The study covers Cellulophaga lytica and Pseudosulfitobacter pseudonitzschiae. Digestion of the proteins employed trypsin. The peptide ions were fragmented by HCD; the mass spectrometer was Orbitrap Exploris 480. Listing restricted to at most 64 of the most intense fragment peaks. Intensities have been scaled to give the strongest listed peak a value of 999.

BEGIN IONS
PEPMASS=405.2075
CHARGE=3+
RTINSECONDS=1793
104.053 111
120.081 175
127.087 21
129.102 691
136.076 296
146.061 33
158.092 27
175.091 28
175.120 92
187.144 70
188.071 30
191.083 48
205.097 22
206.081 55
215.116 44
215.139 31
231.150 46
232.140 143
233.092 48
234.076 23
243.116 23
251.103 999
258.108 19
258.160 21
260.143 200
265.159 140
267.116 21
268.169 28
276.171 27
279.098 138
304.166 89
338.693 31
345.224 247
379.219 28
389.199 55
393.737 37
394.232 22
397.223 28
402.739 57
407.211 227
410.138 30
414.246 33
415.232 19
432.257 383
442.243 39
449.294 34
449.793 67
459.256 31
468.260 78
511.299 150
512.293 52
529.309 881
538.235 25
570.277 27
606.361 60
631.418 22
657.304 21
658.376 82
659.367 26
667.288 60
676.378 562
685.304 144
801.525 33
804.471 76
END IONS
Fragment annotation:
* 175.12 = y1
* 232.14 = y2
* 345.22 = y3
* 432.26 = y4
* 529.31 = y5
* 265.16 = y5++
* 676.38 = y6
* 338.69 = y6++
* 804.47 = y7
* 402.74 = y7++
* 468.26 = y8++
* 279.10 = b2
* 410.14 = b3
* 538.24 = b4
* 685.30 = b5
* 158.09 = y1-NH3
* 215.12 = y2-NH3
* 414.25 = y4-H2O
* 415.23 = y4-NH3
* 511.30 = y5-H2O
* 393.74 = y7-H2O++
* 459.26 = y8-H2O++
* 667.29 = b5-H2O
* 251.10 = a2
* 657.30 = a5
* 260.14 = internal MK
* 276.17 = internal KF
* 407.21 = internal MKF
* 570.28 = internal YMKF
* 104.05 = M immonium
* 120.08 = F immonium
* 136.08 = Y immonium
Candidate peptides:
  DYMKFPSLGR: very high, 99%
Modified residues: none
Theoretical neutral mass: 1212.5961 Da
Precursor mass error: +3.7 ppm
Taxon: Cellulophaga lytica
Stretches of unproven order: D1-Y2